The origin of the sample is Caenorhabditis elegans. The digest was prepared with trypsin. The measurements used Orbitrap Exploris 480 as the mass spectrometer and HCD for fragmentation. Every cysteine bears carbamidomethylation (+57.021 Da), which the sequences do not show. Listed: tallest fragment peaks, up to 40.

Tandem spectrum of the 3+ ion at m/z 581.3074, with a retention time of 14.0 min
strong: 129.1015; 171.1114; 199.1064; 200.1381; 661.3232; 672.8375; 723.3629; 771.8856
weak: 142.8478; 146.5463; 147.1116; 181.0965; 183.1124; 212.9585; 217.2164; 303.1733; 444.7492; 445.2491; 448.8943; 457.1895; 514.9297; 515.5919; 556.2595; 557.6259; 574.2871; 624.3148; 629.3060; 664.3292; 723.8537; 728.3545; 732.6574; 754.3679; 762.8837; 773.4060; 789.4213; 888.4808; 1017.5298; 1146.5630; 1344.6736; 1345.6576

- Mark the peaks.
  y3 +AGR (303.1733), y5 +AA (445.2491), y6 +E (574.2871), y7 +S (661.3232), y8 +K (789.4213), y9 +V (888.4808), y9++ (444.7492), y10 +E (1017.5298), y11 +E (1146.5630), y12++ +T (624.3148), y13 +P (1344.6736), y13++ (672.8375), y14++ +T (723.3629), y15++ +P (771.8856), y15+++ (514.9297), y16+++ +K (557.6259), b2 +AK (200.1381), y13-NH3++ (664.3292), y15-H2O++ (762.8837), b2-NH3 (183.1124), int PT-CO (171.1114), int PT-H2O (181.0965), int PT (199.1064), int PTEE (457.1895), int PTEEV (556.2595)

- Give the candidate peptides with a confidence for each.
  * AKPTPTEEVKSEAAAGR (0.99)